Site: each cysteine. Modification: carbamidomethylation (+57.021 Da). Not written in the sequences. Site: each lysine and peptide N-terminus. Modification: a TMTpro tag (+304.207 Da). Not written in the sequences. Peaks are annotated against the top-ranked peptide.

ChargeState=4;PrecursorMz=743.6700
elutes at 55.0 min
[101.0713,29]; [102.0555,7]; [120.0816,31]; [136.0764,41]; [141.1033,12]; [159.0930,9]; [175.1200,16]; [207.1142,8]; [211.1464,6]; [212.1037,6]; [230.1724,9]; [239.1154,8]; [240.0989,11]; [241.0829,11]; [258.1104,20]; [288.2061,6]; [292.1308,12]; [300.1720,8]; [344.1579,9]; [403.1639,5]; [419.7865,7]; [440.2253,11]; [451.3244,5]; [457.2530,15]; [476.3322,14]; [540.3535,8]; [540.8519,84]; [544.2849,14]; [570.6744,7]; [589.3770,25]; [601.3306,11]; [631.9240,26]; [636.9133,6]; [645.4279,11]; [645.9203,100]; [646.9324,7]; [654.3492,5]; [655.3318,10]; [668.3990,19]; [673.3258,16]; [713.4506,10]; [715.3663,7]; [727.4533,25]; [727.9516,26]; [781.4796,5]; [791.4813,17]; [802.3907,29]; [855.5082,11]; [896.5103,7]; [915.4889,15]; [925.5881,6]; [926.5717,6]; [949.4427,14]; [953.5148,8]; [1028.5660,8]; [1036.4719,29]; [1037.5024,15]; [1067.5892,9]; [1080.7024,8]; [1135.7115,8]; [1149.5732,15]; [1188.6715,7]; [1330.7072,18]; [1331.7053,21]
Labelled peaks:
y_1 +R 175.1200
y_4 +PQG 457.2530
y_5 +S 544.2849
y_6 +E 673.3258
y_8 +FE 949.4427
y_9 +S 1036.4719
b_2^2 +KT 419.7865
b_3^2 +L 476.3322
b_4 +E 1080.7024
b_4^2 540.8519
b_5^2 +P 589.3770
b_6^2 +L 645.9203
b_7^2 +Y 727.4533
b_8^2 +Q 791.4813
b_9^2 +Q 855.5082
y_4-17 440.2253
b_6-18^2 636.9133
PL internal 211.1464
YQ internal 292.1308
immonium Q 101.0713
immonium E 102.0555
immonium F 120.0816
immonium Y 136.0764
b_7^2 isotope 727.9516
Candidate: KTLEPLYQQLLSFEESPQGR
ID confidence: 0.99
Modifications: only the fixed ones
Formula: C122[13C]14H217N29[15N]4O40
Monoisotopic mass: 2970.6312 Da
Precursor mass error: +6.6 ppm
Cleavages seen: 14 of 19
Protein match: Regulating synaptic membrane exocytosis protein 2 (Rims2, Q9EQZ7)
Location: 1436-1455
Observed mass: 2970.651 Da
Order not shown by the fragments: K1-T2, F13-E14, P17-G19

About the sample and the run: Organism: Mus musculus. Sample details: material: medial prefrontal cortex. The proteins were cleaved with trypsin. MS/MS acquired on Orbitrap Fusion Lumos.